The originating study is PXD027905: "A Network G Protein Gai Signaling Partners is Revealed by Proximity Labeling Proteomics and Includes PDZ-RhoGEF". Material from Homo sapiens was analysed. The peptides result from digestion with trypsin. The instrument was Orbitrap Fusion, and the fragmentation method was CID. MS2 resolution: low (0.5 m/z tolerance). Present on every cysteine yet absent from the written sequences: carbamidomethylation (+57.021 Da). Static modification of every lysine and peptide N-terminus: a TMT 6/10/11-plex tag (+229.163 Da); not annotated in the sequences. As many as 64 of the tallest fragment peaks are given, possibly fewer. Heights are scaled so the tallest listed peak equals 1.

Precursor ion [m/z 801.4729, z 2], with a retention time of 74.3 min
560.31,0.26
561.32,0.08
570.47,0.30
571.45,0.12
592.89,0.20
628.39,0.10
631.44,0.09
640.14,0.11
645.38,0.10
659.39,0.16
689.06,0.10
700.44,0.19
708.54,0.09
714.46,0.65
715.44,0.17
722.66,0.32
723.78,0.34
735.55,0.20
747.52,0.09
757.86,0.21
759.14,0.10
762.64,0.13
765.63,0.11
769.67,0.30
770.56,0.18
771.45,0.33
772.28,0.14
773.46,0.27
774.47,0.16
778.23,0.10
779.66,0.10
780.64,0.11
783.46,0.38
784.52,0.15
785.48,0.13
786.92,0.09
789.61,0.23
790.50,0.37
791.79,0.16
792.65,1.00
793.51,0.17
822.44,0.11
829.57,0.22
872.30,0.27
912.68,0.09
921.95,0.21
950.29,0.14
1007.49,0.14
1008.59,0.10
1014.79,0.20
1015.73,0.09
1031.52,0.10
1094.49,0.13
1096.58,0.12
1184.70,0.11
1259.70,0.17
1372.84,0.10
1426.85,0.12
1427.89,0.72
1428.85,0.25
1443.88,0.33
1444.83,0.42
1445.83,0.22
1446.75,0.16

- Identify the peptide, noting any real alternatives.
  IKELQNAGDR (prob. 0.95)

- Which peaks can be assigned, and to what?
  773.46,y7
1259.70,y9
700.44,b2
829.57,b3
1184.70,b6
1427.89,b9
714.46,b9^2
792.65,prec-H2O^2
774.47,y7 isotope
1428.85,b9 isotope